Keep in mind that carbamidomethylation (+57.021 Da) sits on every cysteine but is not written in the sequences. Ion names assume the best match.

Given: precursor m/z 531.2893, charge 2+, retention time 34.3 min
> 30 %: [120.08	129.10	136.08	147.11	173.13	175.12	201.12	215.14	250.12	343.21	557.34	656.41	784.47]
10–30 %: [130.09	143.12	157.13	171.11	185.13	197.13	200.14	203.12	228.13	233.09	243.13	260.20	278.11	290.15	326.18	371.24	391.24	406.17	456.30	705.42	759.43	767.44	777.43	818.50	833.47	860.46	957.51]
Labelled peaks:
* 136.08 = imm. Y
* 173.13 = int(VT-CO)
* 656.41 = y6
* 557.34 = y5
* 250.12 = a2
* 784.47 = y7
* 175.12 = y1
* 215.14 = int(TI)
* 201.12 = int(VT)
* 343.21 = y3
* 228.13 = int(QV)
* 406.17 = b3
* 200.14 = int(QV-CO)
* 326.18 = y3-NH3
* 767.44 = y7-NH3
* 197.13 = int(TI-H2O)
* 278.11 = b2
* 456.30 = y4
ID: NYQVTIPAR
Confidence: 99%
Formula: C47H76N14O14
Monoisotopic mass: 1060.5665 Da
Error: -2.3 ppm
Share of listed intensity explained: 62%
Neutral mass: 1060.564 Da
Stretches of unproven order: N1-Y2, P7-A8

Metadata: Sample details: organism: Metallosphaera javensis and Candidatus Micrarchaeota ARM-1; material: whole cells; treatment: co-culture with symbiont ARM-1. Digested with trypsin. Fragmentation by HCD; spectra measured on Orbitrap Exploris 480.